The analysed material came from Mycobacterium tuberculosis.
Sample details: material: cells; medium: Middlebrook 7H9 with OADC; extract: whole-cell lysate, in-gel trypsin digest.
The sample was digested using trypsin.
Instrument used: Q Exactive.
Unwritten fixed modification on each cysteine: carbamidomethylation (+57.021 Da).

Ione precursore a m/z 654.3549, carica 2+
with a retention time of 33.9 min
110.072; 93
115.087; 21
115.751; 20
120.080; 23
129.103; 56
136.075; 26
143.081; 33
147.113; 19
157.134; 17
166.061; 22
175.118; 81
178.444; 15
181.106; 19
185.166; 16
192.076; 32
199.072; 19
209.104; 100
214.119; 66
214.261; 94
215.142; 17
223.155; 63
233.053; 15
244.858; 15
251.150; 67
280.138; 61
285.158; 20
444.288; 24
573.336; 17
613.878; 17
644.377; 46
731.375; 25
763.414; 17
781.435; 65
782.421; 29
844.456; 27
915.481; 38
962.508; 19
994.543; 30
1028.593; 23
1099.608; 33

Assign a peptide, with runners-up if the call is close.
AHALAIGDDLVGR [secure]

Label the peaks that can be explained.
mz,ion
110.07,imm. H
175.12,y1
181.11,a2
209.10,b2
280.14,b3
444.29,y4
731.38,y7
844.46,y8
915.48,y9
1028.59,y10
1099.61,y11

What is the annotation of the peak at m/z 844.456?
That's y8 at m/z 844.456, in other words the last 8 residues (IGDDLVGR), charge 1+.

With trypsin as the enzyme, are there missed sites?
Zero.

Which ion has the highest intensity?
What appears at m/z 209.104 is b2, namely the first 2 residues (AH), charge 1+.

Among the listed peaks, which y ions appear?
y1, y4, y7, y8, y9, y10 and y11.